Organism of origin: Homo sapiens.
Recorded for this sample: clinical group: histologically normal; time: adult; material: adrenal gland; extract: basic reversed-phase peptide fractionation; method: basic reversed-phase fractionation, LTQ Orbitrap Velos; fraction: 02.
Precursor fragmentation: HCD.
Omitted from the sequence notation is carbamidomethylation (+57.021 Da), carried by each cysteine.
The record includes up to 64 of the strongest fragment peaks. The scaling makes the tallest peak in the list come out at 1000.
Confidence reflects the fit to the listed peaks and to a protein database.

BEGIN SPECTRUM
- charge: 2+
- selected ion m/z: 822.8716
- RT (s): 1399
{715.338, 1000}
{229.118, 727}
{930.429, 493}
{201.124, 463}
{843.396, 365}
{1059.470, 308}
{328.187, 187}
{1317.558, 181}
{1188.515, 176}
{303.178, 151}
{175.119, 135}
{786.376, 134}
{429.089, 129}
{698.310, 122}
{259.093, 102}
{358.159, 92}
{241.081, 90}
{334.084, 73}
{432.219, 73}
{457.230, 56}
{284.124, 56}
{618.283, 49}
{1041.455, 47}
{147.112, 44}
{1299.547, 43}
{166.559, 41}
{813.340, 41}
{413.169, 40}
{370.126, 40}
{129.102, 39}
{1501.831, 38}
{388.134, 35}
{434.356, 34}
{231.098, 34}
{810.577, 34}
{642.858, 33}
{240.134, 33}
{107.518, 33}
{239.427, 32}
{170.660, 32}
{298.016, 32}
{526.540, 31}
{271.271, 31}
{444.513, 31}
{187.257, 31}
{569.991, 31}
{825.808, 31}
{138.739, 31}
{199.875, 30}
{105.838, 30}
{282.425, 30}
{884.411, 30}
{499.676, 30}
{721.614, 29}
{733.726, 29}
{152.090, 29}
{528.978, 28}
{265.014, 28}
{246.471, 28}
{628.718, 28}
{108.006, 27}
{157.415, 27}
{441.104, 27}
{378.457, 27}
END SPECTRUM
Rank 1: DLVEEESGAPGEEQR, probability 99%
Mods: none; Share of listed intensity explained: 79%; Bonds covered: 12 of 14; Protein match: Pre-mRNA-splicing factor ATP-dependent RNA helicase DHX16 (DHX16, O60231); Species: Homo sapiens; Precursor neutral mass: 1643.729 Da; Order not shown by the fragments: D1-L2, G11-E12
Interpreted peaks: y_1 = 175.119, a_2 = 201.124, b_2 = 229.118, internal-EE-CO = 231.098, internal-EE-H2O = 241.081, internal-EE = 259.093, internal-PGE = 284.124, y_2 = 303.178, b_3 = 328.187, internal-VEE = 358.159, internal-EEE-H2O = 370.126, internal-EEE = 388.134, internal-PGEE = 413.169, y_3 = 432.219, b_4 = 457.230, y_5 = 618.283, y_6-NH3 = 698.310, y_6 = 715.338, y_7 = 786.376, y_8 = 843.396, y_9 = 930.429, y_10-H2O = 1041.455, y_10 = 1059.470, y_11 = 1188.515, y_12-H2O = 1299.547, y_12 = 1317.558